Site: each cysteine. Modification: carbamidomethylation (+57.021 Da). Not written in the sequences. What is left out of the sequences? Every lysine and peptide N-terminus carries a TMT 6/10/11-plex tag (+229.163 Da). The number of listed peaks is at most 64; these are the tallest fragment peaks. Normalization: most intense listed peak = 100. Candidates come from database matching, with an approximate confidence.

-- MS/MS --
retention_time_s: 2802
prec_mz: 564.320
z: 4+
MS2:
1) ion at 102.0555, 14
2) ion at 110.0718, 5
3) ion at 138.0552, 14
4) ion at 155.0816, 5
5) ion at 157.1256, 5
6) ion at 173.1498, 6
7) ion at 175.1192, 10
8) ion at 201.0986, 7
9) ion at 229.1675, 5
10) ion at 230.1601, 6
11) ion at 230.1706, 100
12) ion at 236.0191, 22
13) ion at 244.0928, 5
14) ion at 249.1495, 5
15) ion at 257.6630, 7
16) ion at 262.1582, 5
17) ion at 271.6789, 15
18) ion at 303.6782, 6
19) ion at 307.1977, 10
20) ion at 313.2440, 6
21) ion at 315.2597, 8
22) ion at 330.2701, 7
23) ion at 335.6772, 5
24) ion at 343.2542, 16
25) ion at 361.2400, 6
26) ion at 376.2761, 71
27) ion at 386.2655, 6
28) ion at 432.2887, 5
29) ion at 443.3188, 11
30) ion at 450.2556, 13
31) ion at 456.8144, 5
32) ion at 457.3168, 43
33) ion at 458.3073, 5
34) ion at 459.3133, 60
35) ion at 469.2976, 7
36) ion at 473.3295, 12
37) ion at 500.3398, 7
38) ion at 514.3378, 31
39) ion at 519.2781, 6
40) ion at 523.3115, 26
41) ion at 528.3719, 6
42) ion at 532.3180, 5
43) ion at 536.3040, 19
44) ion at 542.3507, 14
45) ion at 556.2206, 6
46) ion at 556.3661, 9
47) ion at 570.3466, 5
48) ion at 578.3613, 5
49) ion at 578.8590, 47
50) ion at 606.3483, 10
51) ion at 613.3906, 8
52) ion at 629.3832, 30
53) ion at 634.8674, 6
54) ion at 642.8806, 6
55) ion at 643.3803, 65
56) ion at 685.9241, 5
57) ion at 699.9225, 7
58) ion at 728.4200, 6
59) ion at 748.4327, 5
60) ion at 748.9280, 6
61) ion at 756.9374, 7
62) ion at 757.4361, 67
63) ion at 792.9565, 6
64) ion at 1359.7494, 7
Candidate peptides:
#1 LNVKNEELDAM(ox)M(ox)K (99%)
Formula: C88[13C]12H171N20[15N]3O30S2 | Calculated monoisotopic mass: 2253.2317 Da | Intensity explained: 66% | Bonds covered: 11 of 12
Annotated peaks: 230.1706 intact tag; 376.2761 y1; 757.4361 b9^2+; 643.3803 b7^2+; 459.3133 y2-CH4SO; 578.8590 b6^2+; 457.3168 b4^2+; 514.3378 b5^2+; 523.3115 y2; 343.2542 b1; 102.0555 E immonium; 606.3483 y3-CH4SO; 556.3661 b3; 315.2597 a1; 699.9225 b8^2+; 748.9280 b9-NH3^2+; 230.1601 y2-CH4SO^2+; 634.8674 b7-NH3^2+; 792.9565 b10^2+; 528.3719 a3; 303.6782 y3-CH4SO^2+; 570.3466 b6-NH3^2+; 335.6772 y3^2+; 748.4327 b9-H2O^2+; 244.0928 int. NE; 262.1582 y2^2+

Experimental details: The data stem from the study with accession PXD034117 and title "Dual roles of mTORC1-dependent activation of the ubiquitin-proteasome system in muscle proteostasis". Species: Mus musculus. Enzyme used for proteolysis: trypsin. Spectrometer: Q Exactive HF.